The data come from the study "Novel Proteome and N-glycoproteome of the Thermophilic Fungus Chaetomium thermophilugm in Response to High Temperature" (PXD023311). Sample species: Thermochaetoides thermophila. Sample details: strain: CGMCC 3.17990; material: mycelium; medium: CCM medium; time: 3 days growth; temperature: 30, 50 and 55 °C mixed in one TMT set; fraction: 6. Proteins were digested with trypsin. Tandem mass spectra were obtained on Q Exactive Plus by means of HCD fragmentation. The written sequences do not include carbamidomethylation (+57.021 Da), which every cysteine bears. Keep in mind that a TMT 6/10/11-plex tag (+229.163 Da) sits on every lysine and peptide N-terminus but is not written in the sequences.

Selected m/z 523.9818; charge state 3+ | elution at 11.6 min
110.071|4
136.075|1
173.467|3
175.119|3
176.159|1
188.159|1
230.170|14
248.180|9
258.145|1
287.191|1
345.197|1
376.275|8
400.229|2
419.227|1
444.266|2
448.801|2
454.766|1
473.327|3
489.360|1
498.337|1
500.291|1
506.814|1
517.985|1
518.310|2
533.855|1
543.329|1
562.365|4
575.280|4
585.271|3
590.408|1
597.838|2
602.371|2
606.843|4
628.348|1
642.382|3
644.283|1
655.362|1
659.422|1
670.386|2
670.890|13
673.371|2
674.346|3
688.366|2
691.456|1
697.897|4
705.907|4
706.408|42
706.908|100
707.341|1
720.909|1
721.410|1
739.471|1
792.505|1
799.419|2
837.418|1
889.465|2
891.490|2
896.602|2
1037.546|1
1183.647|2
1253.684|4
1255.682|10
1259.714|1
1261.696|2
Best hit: GCGAVYKK
Match probability: 0.90
Theoretical neutral mass: 1568.9317 Da
Matched intensity: 17%
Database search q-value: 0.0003
Order not fixed by the main ion series: none
What each peak is: 376.275 = y1 +K, 896.602 = y3 +YK, 448.801 = y3(2+), 498.337 = y4(2+) +V, 533.855 = y5(2+) +A, 562.365 = y6(2+) +G, 642.382 = y7(2+) +C, 287.191 = b1 +G, 575.280 = b4 +CGA, 674.346 = b5 +V, 837.418 = b6 +Y, 597.838 = b7(2+) +K, 419.227 = a2, 517.985 = precursor-H2O(3+), 518.310 = precursor-NH3(3+), 136.075 = imm. Y, 230.170 = tag ion